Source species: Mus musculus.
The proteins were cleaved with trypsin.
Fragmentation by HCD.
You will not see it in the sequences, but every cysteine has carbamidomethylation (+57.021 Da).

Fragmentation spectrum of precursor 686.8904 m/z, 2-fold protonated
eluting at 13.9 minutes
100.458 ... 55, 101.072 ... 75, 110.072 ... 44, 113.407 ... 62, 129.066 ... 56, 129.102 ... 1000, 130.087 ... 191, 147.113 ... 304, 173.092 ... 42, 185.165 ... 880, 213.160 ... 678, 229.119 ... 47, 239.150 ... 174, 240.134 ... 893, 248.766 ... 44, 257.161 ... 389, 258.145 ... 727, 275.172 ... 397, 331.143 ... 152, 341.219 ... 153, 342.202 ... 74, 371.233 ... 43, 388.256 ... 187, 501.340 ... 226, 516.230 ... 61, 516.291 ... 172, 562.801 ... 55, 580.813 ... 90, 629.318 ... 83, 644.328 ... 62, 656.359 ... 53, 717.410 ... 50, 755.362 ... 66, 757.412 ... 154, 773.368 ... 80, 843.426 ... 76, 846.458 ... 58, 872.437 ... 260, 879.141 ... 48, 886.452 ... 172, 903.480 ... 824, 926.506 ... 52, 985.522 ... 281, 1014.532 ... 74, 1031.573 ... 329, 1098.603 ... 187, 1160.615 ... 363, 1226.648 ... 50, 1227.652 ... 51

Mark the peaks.
147.113: y1
275.172: y2
388.256: y3
501.340: y4
717.410: y6
846.458: y7
903.480: y8
1031.573: y9
516.291: y9++
1160.615: y10
580.813: y10++
213.160: b2
342.202: b3
656.359: b6
757.412: b7
872.437: b8
985.522: b9
1098.603: b10
129.102: y1-H2O
130.087: y1-NH3
257.161: y2-H2O
258.145: y2-NH3
371.233: y3-NH3
886.452: y8-NH3
185.165: a2
229.119: int(VE)
101.072: Imm-Q

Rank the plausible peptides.
LVEKGETDLIQK - 99%

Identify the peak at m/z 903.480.
Ion y8 is the peak at m/z 903.480: the last 8 residues (GETDLIQK), charge 1+.

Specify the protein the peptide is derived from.
Leucine-rich PPR motif-containing protein, mitochondrial (Lrpprc, Q6PB66), residues 864 to 875.

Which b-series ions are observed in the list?
b2, b3, b6, b7, b8, b9 and b10.

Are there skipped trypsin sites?
Yes, 1: after K4.